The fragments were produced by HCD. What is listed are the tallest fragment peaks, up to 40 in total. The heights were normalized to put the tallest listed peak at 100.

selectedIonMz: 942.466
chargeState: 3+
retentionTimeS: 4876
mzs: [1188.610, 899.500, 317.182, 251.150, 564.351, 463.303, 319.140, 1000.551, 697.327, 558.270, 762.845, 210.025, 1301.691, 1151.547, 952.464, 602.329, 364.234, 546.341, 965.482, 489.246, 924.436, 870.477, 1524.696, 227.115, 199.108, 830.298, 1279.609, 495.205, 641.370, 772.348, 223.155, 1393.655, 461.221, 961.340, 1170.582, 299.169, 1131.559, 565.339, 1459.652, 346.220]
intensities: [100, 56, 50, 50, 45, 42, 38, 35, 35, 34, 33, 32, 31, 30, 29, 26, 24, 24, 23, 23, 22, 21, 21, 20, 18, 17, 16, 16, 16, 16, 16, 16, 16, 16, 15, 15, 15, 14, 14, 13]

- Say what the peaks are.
  - y2, 319.140
- y4, 489.246
- y5, 602.329
- y8, 899.500
- y9, 1000.551
- y11, 1188.610
- y12, 1301.691
- b2, 251.150
- b3, 364.234
- b4, 463.303
- b5, 564.351
- b9, 965.482
- b11, 1151.547
- b12, 1279.609
- b13, 1393.655
- b13²⁺, 697.327
- b14, 1524.696
- b14²⁺, 762.845
- y11-H2O, 1170.582
- b3-H2O, 346.220
- b5-H2O, 546.341
- a2, 223.155
- TP internal, 199.108

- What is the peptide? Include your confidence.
  1. HLIVTPSGC(cam)GEQNMIGMTPTVIAVHY (secure)

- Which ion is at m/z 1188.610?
  m/z 1188.610 is due to y11, that is, the last 11 residues (GMTPTVIAVHY), charge 1+.

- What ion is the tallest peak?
  The ion y11 gives the peak at m/z 1188.610; it corresponds to the last 11 residues (GMTPTVIAVHY), charge 1+.